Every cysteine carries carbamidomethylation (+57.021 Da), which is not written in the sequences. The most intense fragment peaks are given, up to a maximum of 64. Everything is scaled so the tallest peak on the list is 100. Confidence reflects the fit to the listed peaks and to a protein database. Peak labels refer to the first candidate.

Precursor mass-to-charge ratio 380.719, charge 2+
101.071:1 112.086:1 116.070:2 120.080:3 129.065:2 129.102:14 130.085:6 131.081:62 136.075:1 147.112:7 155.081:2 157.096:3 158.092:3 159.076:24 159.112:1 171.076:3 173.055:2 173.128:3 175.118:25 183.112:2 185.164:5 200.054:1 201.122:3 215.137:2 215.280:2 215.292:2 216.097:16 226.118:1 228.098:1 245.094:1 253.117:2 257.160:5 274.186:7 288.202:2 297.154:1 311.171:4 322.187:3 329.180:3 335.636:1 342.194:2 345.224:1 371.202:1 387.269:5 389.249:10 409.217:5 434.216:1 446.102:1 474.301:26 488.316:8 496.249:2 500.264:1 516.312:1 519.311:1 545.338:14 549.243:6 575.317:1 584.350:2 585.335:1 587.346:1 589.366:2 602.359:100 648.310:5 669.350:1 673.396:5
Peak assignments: y6 (602.359), a2 (131.081), y4 (474.301), y1 (175.118), b2 (159.076), b3 (216.097), y5 (545.338), y2 (274.186), y3 (387.269), y7 (673.396), y2-NH3 (257.160), SL internal (201.122), GASL internal (329.180), SL-CO internal (173.128), y1-NH3 (158.092), y6-H2O (584.350), AG internal (129.065), SL-H2O internal (183.112), AG-CO internal (101.071), y6-NH3 (585.335), Imm-R-NH3 (112.086)
Top hit: SAGASLVR, 0.99
Mods: none; Matched intensity: 72%; Cleavages seen: 7 of 7; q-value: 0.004; Termini: one end was not made by the enzyme; Order taken from the database: none

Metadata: The biological source of the sample is Stylophora pistillata. Recorded for this sample: material: skeleton (cleaned skeletal powder); treatment: BS3 cross-linking; extract: EDTA-soluble skeletal organic matrix. For digestion, trypsin was used. Measurements were performed with Q Exactive HF as the instrument.